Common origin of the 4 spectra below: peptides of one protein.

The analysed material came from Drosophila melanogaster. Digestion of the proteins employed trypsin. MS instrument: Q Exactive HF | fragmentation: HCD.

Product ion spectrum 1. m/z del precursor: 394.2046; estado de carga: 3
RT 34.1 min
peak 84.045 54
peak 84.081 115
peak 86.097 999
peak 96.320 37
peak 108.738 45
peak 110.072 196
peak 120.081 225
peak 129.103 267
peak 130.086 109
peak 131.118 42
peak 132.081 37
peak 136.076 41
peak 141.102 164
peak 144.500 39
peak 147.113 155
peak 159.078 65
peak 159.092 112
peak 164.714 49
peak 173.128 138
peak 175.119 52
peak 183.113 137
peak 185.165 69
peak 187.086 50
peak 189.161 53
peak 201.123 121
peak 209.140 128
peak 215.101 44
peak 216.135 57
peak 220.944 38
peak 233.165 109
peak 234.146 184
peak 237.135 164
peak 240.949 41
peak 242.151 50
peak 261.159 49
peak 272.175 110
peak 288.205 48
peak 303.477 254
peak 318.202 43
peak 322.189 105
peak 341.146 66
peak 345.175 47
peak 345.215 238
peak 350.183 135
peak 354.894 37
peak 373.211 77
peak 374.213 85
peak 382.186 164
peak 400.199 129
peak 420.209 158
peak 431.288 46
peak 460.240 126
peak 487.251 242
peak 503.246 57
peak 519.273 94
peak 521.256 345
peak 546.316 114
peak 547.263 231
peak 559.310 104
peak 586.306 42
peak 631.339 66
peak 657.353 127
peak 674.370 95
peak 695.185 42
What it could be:
1. HVYFITGESK (confident)
Ion assignments: 147.113: y1 +K; 234.146: y2 +S; 420.209: y4 +GE; 521.256: y5 +T; 237.135: b2 +HV; 400.199: b3 +Y; 547.263: b4 +F; 129.103: y1-18; 130.086: y1-17; 216.135: y2-18; 345.175: y3-18; 503.246: y5-18; 382.186: b3-18; 209.140: a2; 519.273: a4; 159.078: TG internal; 233.165: FI-28 internal; 261.159: FI internal; 84.045: E-18 immonium; 84.081: K-17 immonium; 86.097: L/I immonium; 110.072: H immonium; 120.081: F immonium; 136.076: Y immonium

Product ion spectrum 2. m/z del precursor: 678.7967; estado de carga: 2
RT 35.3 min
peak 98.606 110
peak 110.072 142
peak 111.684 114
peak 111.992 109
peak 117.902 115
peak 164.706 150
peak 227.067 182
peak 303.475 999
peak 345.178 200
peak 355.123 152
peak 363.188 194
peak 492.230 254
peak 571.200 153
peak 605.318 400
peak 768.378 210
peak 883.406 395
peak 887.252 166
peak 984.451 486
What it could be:
1. EDQTDYLEESK (confident)
Ion assignments: 363.188: y3 +ESK; 492.230: y4 +E; 605.318: y5 +L; 768.378: y6 +Y; 883.406: y7 +D; 984.451: y8 +T; 345.178: y3-18; 227.067: b2-18; 355.123: b3-18; 571.200: b5-18

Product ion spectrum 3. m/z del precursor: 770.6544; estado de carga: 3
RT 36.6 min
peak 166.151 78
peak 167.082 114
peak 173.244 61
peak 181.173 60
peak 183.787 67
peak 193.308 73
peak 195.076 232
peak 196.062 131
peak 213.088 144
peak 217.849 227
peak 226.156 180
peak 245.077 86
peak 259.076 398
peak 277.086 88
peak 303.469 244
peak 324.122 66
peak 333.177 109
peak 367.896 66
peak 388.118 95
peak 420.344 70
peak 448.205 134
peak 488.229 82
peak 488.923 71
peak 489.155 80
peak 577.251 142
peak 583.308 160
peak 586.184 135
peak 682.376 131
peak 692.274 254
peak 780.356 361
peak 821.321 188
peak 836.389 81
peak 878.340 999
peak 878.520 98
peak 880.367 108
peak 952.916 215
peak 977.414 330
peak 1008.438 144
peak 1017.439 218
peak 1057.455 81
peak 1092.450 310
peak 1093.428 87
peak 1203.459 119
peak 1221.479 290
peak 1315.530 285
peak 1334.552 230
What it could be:
1. EM(ox)ETDEPKIEDVGEDEDADK (confident)
Ion assignments: 333.177: y3 +ADK; 448.205: y4 +D; 577.251: y5 +E; 692.274: y6 +D; 821.321: y7 +E; 878.340: y8 +G; 977.414: y9 +V; 1092.450: y10 +D; 1221.479: y11 +E; 1334.552: y12 +I; 780.356: y14^2 +PK; 952.916: y17^2 +TDE; 1017.439: y18^2 +E; 277.086: b2 +EM(ox); 1203.459: y11-18; 1008.438: y18-18^2; 213.088: b2-64; 259.076: b2-18; 388.118: b3-18; 1315.530: b11-18; 226.156: PK internal; 245.077: DE internal; 583.308: PKIED internal; 682.376: PKIEDV internal

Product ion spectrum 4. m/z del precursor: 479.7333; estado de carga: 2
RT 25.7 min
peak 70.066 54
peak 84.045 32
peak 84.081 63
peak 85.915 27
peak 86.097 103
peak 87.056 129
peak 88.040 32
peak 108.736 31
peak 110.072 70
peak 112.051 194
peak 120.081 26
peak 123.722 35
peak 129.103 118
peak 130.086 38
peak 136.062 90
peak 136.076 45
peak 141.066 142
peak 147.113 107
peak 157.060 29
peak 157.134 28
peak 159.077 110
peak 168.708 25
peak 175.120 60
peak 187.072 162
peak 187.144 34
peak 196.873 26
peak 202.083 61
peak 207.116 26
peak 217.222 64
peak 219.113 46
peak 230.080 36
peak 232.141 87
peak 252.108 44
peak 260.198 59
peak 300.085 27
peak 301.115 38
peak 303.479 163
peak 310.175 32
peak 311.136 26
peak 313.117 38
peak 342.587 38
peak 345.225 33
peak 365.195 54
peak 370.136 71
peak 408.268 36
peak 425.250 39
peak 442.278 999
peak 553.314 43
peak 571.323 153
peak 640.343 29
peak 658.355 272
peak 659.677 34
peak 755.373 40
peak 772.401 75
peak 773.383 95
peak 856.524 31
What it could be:
1. ADNSEPLGR (confident)
Ion assignments: 175.120: y1 +R; 232.141: y2 +G; 345.225: y3 +L; 442.278: y4 +P; 571.323: y5 +E; 658.355: y6 +S; 772.401: y7 +N; 187.072: b2 +AD; 301.115: b3 +N; 425.250: y4-17; 553.314: y5-18; 640.343: y6-18; 755.373: y7-17; 370.136: b4-18; 159.077: a2; 202.083: NS internal; 230.080: DN internal; 70.066: P immonium; 84.045: E-18 immonium; 86.097: L/I immonium; 87.056: N immonium; 88.040: D immonium

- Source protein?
  Heat shock protein 83 (Hsp83, P02828).

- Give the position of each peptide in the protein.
  ADNSEPLGR (162-170), EDQTDYLEESK (180-190), EMETDEPKIEDVGEDEDADK (235-254), HVYFITGESK (475-484).

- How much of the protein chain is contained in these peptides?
  7%, that is 50 of 717 residues.